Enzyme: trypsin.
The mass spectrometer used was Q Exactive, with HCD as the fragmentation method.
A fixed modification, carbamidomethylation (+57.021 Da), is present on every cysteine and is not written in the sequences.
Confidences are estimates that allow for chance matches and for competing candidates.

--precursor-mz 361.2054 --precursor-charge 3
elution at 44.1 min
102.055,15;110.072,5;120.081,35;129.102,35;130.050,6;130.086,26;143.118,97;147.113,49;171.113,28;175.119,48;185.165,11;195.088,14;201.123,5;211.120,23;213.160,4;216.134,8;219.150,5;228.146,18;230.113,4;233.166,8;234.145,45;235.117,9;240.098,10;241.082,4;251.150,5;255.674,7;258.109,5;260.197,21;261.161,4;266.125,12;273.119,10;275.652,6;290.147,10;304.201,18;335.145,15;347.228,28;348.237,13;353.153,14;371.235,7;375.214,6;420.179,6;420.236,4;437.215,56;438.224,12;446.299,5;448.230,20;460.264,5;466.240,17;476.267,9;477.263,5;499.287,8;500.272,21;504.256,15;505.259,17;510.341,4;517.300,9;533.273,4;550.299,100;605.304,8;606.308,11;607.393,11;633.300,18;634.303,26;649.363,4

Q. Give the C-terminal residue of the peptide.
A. Lysine, i.e. K.

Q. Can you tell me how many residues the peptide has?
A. Length: 10 residues.

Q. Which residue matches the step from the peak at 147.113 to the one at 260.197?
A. The separation is 113.084, consistent with leucine or isoleucine (L/I) at residue mass 113.084.

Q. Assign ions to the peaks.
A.
147.11	y1 +K
260.20	y2 +L
517.30	y4 +QE
195.09	b2 +GH
266.13	b3 +A
353.15	b4 +S
466.24	b5 +L
129.10	y1-H2O
130.09	y1-NH3
371.24	y3-H2O
499.29	y4-H2O
500.27	y4-NH3
335.15	b4-H2O
448.23	b5-H2O
102.06	E immonium
110.07	H immonium

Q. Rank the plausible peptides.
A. GHASLVQELK (prob. 0.99)
Looks chimeric with: ARFEEVLSK (3+), giving b2 228.15, y2 234.15, y3 347.23, b3 375.21, y4 446.30, b4 504.26, b5 633.30